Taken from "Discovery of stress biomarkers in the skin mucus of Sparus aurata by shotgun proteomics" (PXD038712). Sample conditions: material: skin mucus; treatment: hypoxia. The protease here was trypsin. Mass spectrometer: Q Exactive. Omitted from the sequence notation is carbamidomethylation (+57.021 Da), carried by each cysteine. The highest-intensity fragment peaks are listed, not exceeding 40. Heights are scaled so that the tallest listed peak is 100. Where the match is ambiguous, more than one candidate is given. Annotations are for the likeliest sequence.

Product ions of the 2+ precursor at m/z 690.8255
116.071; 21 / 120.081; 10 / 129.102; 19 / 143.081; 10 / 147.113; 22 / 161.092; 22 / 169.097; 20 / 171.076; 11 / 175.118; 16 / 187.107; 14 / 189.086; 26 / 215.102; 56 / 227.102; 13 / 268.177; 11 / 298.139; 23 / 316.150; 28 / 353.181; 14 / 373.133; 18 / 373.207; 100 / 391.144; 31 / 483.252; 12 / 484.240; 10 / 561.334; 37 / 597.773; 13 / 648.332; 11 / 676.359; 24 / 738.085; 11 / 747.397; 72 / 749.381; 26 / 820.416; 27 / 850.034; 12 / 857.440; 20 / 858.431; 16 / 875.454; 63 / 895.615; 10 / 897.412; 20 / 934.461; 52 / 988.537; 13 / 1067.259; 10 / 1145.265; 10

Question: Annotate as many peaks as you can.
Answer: y1 +K 147.113, y3 +PE 373.207, y5 +FQ 648.332, y6 +T 749.381, y7 +A 820.416, y8 +N 934.461, b2 +VD 215.102, b3 +T 316.150, y1-H2O 129.102, y4-H2O 483.252, y4-NH3 484.240, b3-H2O 298.139, a2 187.107, internal-PE 227.102, imm. F 120.081

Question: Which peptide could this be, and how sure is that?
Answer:
1) VDTMNATFQPEK | 99%

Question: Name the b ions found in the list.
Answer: b2 and b3.

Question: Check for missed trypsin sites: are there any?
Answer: The peptide contains none.